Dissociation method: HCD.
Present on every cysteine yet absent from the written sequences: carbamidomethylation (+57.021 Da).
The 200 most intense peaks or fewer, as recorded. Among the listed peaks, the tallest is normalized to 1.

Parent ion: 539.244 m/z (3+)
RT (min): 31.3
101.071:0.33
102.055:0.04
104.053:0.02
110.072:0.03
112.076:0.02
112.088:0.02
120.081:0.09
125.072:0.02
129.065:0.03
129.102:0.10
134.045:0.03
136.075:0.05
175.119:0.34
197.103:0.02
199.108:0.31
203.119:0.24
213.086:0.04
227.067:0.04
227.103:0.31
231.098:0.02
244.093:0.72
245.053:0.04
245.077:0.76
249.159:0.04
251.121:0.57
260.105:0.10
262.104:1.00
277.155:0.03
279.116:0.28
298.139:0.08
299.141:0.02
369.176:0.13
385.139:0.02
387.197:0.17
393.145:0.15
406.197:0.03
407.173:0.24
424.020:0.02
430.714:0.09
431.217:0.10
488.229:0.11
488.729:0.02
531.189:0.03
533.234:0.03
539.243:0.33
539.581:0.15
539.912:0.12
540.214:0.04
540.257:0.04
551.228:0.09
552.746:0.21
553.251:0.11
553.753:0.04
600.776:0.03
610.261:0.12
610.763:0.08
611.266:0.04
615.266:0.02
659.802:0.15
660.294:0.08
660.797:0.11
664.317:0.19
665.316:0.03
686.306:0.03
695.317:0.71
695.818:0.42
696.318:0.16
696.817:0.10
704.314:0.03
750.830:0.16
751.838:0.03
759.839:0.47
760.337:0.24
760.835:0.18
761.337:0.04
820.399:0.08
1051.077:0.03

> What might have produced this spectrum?
1) PEAVDEDRSTEPDR, 0.99

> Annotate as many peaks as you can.
102.055 imm(E) | 112.088 imm(R-NH3) | 175.119 y1 | 199.108 a2 | 227.103 b2 | 298.139 b3 | 299.141 b3 iso1 | 387.197 y3 | 430.714 y7^2+ | 488.229 y8^2+ | 488.729 y8^2+ iso1 | 533.234 parent-H2O^3+ | 539.243 parent^3+ | 539.581 parent^3+ iso1 | 539.912 parent^3+ iso2 | 552.746 y9^2+ | 553.251 y9^2+ iso1 | 553.753 y9^2+ iso2 | 610.261 y10^2+ | 610.763 y10^2+ iso1 | 611.266 y10^2+ iso2 | 615.266 b11^2+ | 659.802 y11^2+ | 686.306 y6-H2O | 695.317 y12^2+ | 695.818 y12^2+ iso1 | 696.318 y12^2+ iso2 | 696.817 y12^2+ iso3 | 704.314 y6 | 750.830 y13-H2O^2+ | 759.839 y13^2+ | 760.337 y13^2+ iso1 | 760.835 y13^2+ iso2 | 761.337 y13^2+ iso3